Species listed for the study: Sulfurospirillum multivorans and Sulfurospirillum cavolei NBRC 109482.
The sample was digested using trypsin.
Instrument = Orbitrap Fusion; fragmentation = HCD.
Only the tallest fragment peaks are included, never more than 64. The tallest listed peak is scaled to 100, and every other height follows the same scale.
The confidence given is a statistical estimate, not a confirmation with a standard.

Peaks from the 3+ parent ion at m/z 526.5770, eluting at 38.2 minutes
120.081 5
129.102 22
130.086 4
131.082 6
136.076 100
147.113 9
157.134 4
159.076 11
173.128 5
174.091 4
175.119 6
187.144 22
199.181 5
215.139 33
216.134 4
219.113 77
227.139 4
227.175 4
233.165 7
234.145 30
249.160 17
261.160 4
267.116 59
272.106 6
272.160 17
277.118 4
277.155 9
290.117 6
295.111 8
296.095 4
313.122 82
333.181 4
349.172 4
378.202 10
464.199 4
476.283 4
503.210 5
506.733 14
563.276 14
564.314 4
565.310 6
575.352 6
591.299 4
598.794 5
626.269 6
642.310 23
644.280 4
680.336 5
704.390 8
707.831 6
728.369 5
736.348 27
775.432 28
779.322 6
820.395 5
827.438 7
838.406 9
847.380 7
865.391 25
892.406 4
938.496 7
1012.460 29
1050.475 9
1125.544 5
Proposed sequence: YMSALFEGSKDDSK (confident)
Theoretical neutral mass: 1576.7079 Da
Mass error: +0.8 ppm
Bond coverage: 11 of 13
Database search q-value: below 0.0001
Protein match: Chemotaxis protein (SMUL_2300, A0AA86DYQ9)
Location: 199-212
Organism: Sulfurospirillum multivorans
Measured neutral mass: 1576.709 Da
Ion assignments: 136.08 (imm. Y), 267.12 (a2), 234.15 (y2), 1012.46 (y9), 736.35 (y7), 865.39 (y8), 642.31 (y12^2), 129.10 (y1-H2O), 272.16 (SAL internal), 506.73 (y9^2), 563.28 (y10^2), 159.08 (SA internal), 147.11 (y1), 295.11 (b2), 233.17 (LF-CO internal), 847.38 (y8-H2O), 131.08 (SA-CO internal), 272.11 (MSA-H2O internal), 707.83 (y13^2), 290.12 (MSA internal), 598.79 (y11^2), 120.08 (imm. F), 1125.54 (y10), 216.13 (y2-H2O), 130.09 (y1-NH3), 349.17 (y3), 464.20 (y4), 277.12 (FE internal), 261.16 (LF internal)